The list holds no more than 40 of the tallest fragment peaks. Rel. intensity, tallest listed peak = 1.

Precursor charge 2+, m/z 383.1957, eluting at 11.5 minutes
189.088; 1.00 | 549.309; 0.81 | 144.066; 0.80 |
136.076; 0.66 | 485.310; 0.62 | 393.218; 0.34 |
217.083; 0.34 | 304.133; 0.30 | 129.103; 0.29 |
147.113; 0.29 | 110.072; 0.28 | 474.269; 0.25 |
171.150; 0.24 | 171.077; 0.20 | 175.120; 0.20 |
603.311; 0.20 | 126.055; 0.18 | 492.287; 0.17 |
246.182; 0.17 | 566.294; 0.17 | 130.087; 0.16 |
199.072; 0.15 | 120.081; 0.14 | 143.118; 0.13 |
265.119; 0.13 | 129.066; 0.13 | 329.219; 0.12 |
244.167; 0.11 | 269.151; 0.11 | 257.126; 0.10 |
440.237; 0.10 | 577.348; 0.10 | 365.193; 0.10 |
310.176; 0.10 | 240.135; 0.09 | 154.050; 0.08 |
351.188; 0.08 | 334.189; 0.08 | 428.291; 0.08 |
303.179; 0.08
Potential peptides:
1) DTGVM[Oxidation]VK, 99%
Modified residues: oxidation on M5
Calculated mass: 764.3738 Da
Mass error: +3.9 ppm
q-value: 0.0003
Taxon: Homo sapiens
Residues the ladder does not order: D1-T2
Assigned peaks: 129.103 (y1-H2O), 130.087 (y1-NH3), 147.113 (y1), 189.088 (a2), 199.072 (b2-H2O), 217.083 (b2), 246.182 (y2), 304.133 (int(GVM[Oxidation])), 329.219 (y3-CH4SO), 393.218 (y3), 428.291 (y4-CH4SO), 485.310 (y5-CH4SO), 492.287 (y4), 549.309 (y5)

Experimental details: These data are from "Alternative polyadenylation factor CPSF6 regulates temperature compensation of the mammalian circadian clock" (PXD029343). The origin of the sample is Homo sapiens. Sample conditions: strain: U-2 OS; material: cells. Peptides were produced with trypsin as the protease. Spectra were recorded on Q Exactive HF using HCD fragmentation.